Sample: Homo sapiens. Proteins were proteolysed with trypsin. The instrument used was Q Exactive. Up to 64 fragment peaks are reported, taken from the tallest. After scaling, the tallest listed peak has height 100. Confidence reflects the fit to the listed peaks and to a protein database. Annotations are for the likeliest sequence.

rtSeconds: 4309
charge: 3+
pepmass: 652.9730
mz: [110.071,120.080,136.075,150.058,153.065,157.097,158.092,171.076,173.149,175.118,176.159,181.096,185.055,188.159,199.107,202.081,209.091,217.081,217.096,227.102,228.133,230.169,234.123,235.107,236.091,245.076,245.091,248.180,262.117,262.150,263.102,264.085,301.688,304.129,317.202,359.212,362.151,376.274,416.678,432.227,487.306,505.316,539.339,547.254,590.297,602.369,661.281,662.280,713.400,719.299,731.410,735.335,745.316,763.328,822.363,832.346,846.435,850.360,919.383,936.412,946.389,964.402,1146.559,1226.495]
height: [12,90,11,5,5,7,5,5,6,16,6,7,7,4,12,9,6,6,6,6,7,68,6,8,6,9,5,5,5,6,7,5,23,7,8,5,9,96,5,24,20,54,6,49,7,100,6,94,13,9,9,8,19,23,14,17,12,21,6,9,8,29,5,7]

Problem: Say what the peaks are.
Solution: 376.274 y1 +K[TMT6plex]; 505.316 y2 +E; 602.369 y3 +P; 301.688 y3(2+); 731.410 y4 +E; 846.435 y5 +D; 317.202 b1 +[TMT6plex]-S; 432.227 b2 +D; 547.254 b3 +D; 662.280 b4 +D; 763.328 b5 +T; 850.360 b6 +S; 964.402 b7 +N; 1226.495 b9 +FD; 487.306 y2-H2O; 713.400 y4-H2O; 745.316 b5-H2O; 832.346 b6-H2O; 946.389 b7-H2O; 735.335 a5; 822.363 a6; 936.412 a7; 199.107 internal EP-CO; 202.081 internal SN; 209.091 internal EP-H2O; 217.081 internal DT; 227.102 internal EP; 234.123 internal NF-CO; 235.107 internal FD-CO; 245.076 internal DE; 262.117 internal NF; 263.102 internal FD; 120.080 F immonium; 230.169 cleaved tag

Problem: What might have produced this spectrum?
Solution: {"[TMT6plex]-SDDDTSNFDEPEK[TMT6plex]": "99%"}